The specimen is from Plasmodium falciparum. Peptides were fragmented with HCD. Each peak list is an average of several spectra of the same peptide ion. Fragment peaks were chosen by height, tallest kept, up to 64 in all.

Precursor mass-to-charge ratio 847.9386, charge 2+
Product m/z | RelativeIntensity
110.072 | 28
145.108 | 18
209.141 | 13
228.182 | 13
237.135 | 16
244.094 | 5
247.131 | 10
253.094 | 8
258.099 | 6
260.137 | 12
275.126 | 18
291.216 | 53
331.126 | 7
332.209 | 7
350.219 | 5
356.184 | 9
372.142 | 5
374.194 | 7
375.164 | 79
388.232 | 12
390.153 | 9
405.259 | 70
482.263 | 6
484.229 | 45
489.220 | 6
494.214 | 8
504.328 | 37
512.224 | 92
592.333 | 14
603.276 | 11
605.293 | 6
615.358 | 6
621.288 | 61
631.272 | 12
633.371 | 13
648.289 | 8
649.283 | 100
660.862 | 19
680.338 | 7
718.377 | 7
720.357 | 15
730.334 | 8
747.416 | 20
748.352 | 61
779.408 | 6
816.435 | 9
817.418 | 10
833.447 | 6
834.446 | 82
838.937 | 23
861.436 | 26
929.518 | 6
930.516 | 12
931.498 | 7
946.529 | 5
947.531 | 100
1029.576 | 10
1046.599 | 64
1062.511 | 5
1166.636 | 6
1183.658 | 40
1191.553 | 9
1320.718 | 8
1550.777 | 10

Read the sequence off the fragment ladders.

Precursor neutral mass is 1693.863 Da (m/z 847.9386, charge state 2+).

The y ladder begins at 19.018 (water plus a proton) and is read from the C-terminus:
y1 291.216: +272.198 = K(+144.10)
y2 405.259: +114.043 = N
y3 504.328: +99.069 = V
y4 633.371: +129.043 = E
y5 747.416: +114.045 = N
y6 834.446: +87.030 = S
y7 947.531: +113.085 = L/I
y8 1046.599: +99.068 = V
y9 1183.658: +137.059 = H
y10 1320.718: +137.060 = H
From: last y ion; to: whole peptide (MH+); difference: 374.15 = maybe D + D, after taking off the terminal +144.10

Series: b; read from: N-terminus; start: a proton (1.007):
b1 260.137: +259.130 = D with the terminal +144.10
b2 375.164: +115.027 = D
b3 512.224: +137.060 = H
b4 649.283: +137.059 = H
b5 748.352: +99.069 = V
b6 861.436: +113.084 = L/I
b8 1062.511: +201.075 = perhaps N + S (order unknown)
b9 1191.553: +129.042 = E
From the end of the b ladder to the whole peptide (MH+, less water): 485.31 = residues not identified by this step

Matched to [+144.1021]-DDHHVISNEVNK[+144.1021], 1693.863 Da calc. The mass differences alone cannot distinguish L from I.

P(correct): 99%
Explained peaks: y(7) (947.531), b(4) (649.283), b(3) (512.224), y(6) (834.446), b(2) (375.164), y(2) (405.259), y(8) (1046.599), a(4) (621.288), b(5) (748.352), y(1) (291.216), a(3) (484.229), y(9) (1183.658), y(3) (504.328), imm(H) (110.072), b(6) (861.436), precursor-H2O 2+ (838.937), y(5) (747.416), y(10) 2+ (660.862), HH internal (275.126), tag ion (145.108), HV internal (237.135), a(5) (720.357), y(9) 2+ (592.333), y(4) (633.371), HV-CO internal (209.141), b(1) (260.137), y(2)-NH3 (388.232), b(4)-H2O (631.272), y(6)-NH3 (817.418), y(8)-NH3 (1029.576), HH-CO internal (247.131), DHH internal (390.153), b(9) (1191.553), y(6)-H2O (816.435), y(10) (1320.718), DH internal (253.094), b(3)-H2O (494.214), HHV internal (374.194), y(11) 2+ (718.377), SNE internal (331.126), DHHV internal (489.220), y(4)-H2O (615.358), a(6) (833.447), y(7)-H2O (929.518), y(9)-NH3 (1166.636), b(8) (1062.511), NE internal (244.094), HVI internal (350.219)